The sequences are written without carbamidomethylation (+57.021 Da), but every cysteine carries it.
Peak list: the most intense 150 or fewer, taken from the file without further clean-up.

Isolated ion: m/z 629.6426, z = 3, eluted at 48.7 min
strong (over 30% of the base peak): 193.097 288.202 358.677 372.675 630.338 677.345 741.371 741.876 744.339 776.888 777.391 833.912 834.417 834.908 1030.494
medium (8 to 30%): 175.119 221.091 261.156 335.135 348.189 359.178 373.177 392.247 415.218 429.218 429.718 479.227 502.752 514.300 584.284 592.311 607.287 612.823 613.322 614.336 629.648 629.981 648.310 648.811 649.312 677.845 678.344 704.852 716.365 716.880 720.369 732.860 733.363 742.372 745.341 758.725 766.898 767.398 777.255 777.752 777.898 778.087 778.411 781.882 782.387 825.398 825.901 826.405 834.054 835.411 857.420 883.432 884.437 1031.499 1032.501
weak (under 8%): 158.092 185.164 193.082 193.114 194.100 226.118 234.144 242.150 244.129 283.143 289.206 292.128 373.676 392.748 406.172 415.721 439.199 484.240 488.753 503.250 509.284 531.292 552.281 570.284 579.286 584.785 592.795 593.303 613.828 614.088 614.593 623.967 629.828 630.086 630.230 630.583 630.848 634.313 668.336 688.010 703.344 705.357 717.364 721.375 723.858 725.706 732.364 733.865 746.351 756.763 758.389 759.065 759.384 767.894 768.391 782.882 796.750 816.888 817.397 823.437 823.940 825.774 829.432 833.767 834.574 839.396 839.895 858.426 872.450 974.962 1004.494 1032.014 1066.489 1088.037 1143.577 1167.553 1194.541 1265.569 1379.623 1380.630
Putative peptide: AERSYHIFYQIMSNK
Estimated confidence: 0.99
PTMs: none
Chemical formula: C85H127N23O24S
Calculated monoisotopic mass: 1885.9145 Da
Explained intensity: 29%
Bond coverage: 9 of 14
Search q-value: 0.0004
Measured neutral mass: 1885.906 Da
Stretches of unproven order: A1-Y5, N14-K15
Peak annotations:
  261.156 y2 +NK
  348.189 y3 +S
  479.227 y4 +M
  592.311 y5 +I
  720.369 y6 +Q
  883.432 y7 +Y
  1030.494 y8 +F
  1143.577 y9 +I
  607.287 b5
  744.339 b6 +H
  372.675 b6^2
  857.420 b7 +I
  429.218 b7^2
  1004.494 b8 +F
  502.752 b8^2
  1167.553 b9 +Y
  584.284 b9^2
  648.310 b10^2 +Q
  704.852 b11^2 +I
  244.129 y2-17
  703.344 y6-17
  579.286 a5
  829.432 a7
  623.967 precursor-17^3
  629.648 precursor^3
  439.199 internal FYQ
  552.281 internal IFYQ
  373.177 b6^2 isotope
  373.676 b6^2 2nd isotope
  429.718 b7^2 isotope
  503.250 b8^2 isotope
  584.785 b9^2 isotope
  629.981 precursor^3 isotope
  648.811 b10^2 isotope
  649.312 b10^2 2nd isotope
  705.357 b11^2 isotope
  721.375 y6 isotope
  745.341 b6 isotope
  746.351 b6 2nd isotope
  858.426 b7 isotope
  884.437 y7 isotope
  1031.499 y8 isotope
  1032.501 y8 2nd isotope

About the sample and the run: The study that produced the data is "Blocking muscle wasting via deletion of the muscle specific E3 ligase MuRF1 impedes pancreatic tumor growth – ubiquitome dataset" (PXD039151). The sample was prepared from Mus musculus. Digestion of the proteins employed trypsin. The fragmentation method was HCD, and the measurements were made on Orbitrap Fusion Lumos.